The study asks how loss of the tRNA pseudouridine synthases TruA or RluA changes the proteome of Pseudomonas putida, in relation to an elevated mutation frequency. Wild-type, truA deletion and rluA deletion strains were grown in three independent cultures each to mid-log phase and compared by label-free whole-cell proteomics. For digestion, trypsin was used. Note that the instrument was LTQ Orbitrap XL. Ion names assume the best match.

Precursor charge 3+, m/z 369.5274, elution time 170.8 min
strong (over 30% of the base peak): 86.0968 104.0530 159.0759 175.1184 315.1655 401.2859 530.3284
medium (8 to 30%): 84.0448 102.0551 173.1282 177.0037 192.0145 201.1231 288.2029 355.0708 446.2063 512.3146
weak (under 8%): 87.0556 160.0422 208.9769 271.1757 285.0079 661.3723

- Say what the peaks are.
  84.0448	imm(E-H2O)
86.0968	imm(L/I)
87.0556	imm(N)
102.0551	imm(E)
104.0530	imm(M)
173.1282	a2
175.1184	y1
201.1231	b2
271.1757	y2-NH3
288.2029	y2
315.1655	b3
401.2859	y3
446.2063	b4
512.3146	y4-H2O
530.3284	y4
661.3723	y5

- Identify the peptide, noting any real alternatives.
  TVNMMELIR [secure, 99%]